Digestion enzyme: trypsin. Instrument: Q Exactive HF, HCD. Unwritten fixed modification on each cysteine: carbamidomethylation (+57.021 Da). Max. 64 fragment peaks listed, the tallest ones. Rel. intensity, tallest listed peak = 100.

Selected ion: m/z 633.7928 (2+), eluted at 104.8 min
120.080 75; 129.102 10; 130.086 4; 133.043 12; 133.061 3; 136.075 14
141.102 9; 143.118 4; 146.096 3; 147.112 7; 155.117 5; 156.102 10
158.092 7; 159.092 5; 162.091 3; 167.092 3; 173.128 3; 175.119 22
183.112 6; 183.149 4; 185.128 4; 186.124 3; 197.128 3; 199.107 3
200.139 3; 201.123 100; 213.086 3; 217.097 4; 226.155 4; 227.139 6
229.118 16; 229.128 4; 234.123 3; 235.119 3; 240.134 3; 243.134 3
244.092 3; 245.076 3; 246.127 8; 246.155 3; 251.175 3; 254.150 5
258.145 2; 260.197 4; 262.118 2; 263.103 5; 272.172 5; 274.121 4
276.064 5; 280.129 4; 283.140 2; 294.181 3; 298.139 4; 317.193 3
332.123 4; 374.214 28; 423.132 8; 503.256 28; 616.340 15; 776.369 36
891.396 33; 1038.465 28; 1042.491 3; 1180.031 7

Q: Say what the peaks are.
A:
120.08 imm(F)
133.04 imm(C(cam))
158.09 y1-NH3
175.12 y1
201.12 a2
229.12 b2
229.13 y2-NH3
243.13 int(LE)
246.13 int(CL-CO)
246.16 y2
263.10 int(FD)
274.12 int(CL)
276.06 int(DC)
317.19 y3
374.21 y4
423.13 int(FDC)
503.26 y5
616.34 y6
776.37 y7
891.40 y8
1038.47 y9

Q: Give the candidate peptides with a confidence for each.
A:
  DIFDCLEGAAR - 0.99